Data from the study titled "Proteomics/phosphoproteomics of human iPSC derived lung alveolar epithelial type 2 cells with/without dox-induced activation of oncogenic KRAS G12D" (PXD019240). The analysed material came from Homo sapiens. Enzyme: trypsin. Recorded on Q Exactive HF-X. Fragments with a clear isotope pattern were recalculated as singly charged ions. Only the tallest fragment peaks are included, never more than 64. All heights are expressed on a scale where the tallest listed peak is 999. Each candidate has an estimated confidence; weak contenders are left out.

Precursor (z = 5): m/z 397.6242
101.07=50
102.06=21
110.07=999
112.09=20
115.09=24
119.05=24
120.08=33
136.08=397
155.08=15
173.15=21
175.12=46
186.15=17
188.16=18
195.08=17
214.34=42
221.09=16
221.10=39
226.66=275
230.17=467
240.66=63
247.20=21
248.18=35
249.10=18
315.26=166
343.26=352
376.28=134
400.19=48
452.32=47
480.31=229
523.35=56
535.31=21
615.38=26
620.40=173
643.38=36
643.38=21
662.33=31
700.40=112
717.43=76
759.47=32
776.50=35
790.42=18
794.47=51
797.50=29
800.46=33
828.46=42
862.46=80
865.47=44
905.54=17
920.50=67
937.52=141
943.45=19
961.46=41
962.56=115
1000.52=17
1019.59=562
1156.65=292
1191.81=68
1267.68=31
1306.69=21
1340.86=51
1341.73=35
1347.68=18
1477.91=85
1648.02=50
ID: (+229.16)-LHYGQHGGERPFK(+229.16), probability 0.99
Elemental formula: C85[13C]8H140N24[15N]2O22; Theoretical neutral mass: 1983.0845 Da; Precursor error: +0.1 ppm; Share of listed intensity explained: 75%; Bonds covered: 12 of 12; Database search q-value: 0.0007; Observed mass: 1983.085 Da
Identified fragments: 101.07 = imm. Q, 102.06 = imm. E, 110.07 = imm. H, 112.09 = imm. R-NH3, 120.08 = imm. F, 136.08 = imm. Y, 221.09 = internal YG, 230.17 = whole tag, 240.66 = b(2)++, 315.26 = a(1)+, 343.26 = b(1)+, 376.28 = y(1)+, 400.19 = internal GGER, 452.32 = a(2)+, 480.31 = b(2)+, 523.35 = y(2)+, 615.38 = a(3)+, 620.40 = y(3)+, 643.38 = b(3)+, 700.40 = b(4)+, 759.47 = y(4)-NH3+, 776.50 = y(4)+, 800.46 = a(5)+, 828.46 = b(5)+, 905.54 = y(5)+, 962.56 = y(6)+, 1019.59 = y(7)+, 1156.65 = y(8)+, 1267.68 = y(9)-NH3+, 1341.73 = y(10)+, 1347.68 = b(10)-NH3+